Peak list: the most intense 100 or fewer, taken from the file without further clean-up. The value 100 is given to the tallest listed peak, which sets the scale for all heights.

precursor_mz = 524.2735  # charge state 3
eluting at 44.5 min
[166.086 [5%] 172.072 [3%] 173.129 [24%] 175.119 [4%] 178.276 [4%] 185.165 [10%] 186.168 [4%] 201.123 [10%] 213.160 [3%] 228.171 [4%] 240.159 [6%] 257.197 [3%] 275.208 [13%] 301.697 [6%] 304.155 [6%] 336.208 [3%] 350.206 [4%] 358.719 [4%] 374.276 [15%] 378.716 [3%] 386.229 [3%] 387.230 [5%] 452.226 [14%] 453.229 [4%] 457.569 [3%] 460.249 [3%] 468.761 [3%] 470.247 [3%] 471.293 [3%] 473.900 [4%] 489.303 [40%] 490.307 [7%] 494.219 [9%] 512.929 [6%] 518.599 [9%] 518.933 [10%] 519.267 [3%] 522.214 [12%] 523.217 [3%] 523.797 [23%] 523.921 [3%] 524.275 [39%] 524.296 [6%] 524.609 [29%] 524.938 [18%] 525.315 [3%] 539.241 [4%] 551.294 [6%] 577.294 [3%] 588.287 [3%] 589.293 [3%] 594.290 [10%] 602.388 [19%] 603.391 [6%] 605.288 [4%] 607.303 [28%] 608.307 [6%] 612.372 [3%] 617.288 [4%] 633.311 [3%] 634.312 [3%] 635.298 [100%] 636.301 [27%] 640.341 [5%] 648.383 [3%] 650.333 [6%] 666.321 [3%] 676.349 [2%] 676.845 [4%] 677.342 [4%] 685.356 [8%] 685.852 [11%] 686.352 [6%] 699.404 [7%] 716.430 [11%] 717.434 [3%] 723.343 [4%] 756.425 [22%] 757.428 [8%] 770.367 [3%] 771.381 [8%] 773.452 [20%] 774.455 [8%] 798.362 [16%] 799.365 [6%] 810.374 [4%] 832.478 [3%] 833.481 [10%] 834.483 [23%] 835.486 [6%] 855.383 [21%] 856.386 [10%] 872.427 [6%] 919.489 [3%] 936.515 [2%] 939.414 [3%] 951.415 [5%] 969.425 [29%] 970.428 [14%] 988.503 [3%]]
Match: SIAPEIYGNLDVKK, carrying an aluminium ion in place of three protons (+23.958 Da) at an undetermined site
Confidence in the match: 0.90
Peak annotations:
ion	m/z
y2+	275.208
y3+	374.276
y4+	489.303
y5+	602.388
y5++	301.697
y6+	716.430
y6++	358.719
y7+	773.452
y7++	387.230
y8+	936.515
y8++	468.761
y11++	650.333
y12++	685.852
y12+++	457.569
b2+	201.123
b5+	522.214
b6+	635.298
b7+	798.362
b8+	855.383
b9+	969.425
y2-H2O+	257.197
y4-H2O+	471.293
y6-NH3+	699.404
y6-NH3++	350.206
y7-NH3+	756.425
y7-NH3++	378.716
y8-NH3+	919.489
y8-NH3++	460.249
y12-H2O++	676.845
y12-NH3++	677.342
b6-H2O+	617.288
b9-H2O+	951.415
a2+	173.129
a5+	494.219
a6+	607.303
a7+	770.367
p-NH3+++	518.599
p+++	524.275
int. GN	172.072
int. VK	228.171
y4+ M+1	490.307
p-NH3+++ M+1	518.933
p-NH3+++ M+2	519.267
b5+ M+1	523.217
p+++ M+1	524.609
y5+ M+1	603.391
a6+ M+1	608.307
b6+ M+1	636.301
y12++ M+1	686.352
y6+ M+1	717.434
y7-NH3+ M+1	757.428
y7+ M+1	774.455
b7+ M+1	799.365
b8+ M+1	856.386
b9+ M+1	970.428

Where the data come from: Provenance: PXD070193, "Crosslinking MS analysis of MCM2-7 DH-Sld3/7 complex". Sample source (organism): Saccharomyces cerevisiae. The sample: run type: fraction series; material: purified MCM2-7 double hexamer-Sld3/Sld7 protein complex; treatment: BS3 crosslinking; dose: 5 mM BS3; extract: tryptic peptides, size exclusion enriched crosslinked peptides; fraction: SEC fraction 10. The sample was digested using trypsin. Instrument for these spectra: Orbitrap Fusion Lumos.